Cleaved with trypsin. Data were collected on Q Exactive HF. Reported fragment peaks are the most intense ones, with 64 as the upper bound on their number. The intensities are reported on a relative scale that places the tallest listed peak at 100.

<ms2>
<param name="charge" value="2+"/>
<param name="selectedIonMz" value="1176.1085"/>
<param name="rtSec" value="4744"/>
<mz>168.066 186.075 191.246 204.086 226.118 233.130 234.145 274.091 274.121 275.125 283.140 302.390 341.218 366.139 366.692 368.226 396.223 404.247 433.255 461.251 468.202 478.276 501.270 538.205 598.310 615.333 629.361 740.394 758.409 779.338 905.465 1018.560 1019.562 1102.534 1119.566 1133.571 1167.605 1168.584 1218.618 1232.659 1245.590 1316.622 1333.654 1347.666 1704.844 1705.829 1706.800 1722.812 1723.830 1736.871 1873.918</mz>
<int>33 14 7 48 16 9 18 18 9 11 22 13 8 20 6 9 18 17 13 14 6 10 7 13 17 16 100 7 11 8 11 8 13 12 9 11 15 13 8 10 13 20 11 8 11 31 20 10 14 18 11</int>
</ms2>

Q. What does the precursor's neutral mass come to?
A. 2350.202 Da, found by subtracting 1.00728 from the m/z and multiplying the difference by 2.

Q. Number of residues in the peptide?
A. 20 amino acid residues.

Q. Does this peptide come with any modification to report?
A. None.

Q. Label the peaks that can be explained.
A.
234.15: y2
404.25: y4
629.36: y6
758.41: y7
905.47: y8
1018.56: y9
1133.57: y10
1232.66: y11
1347.67: y12
1736.87: y15
1873.92: y16
341.22: b3
478.28: b4
615.33: b5
1119.57: b9
1218.62: b10
1333.65: b11
740.39: y7-H2O
461.25: b4-NH3
598.31: b5-NH3
1102.53: b9-NH3
1316.62: b11-NH3
1704.84: b14-H2O
1705.83: b14-NH3
1167.61: p-NH3++
226.12: int PQ
275.13: int HH
283.14: int PQG
396.22: int PQGI

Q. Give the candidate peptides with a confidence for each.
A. QLVHHFEIDVDIFEPQGISK
Probability: 99%
Other candidates: none

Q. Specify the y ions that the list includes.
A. y2, y4, y6, y7, y8, y9, y10, y11, y12, y15 and y16.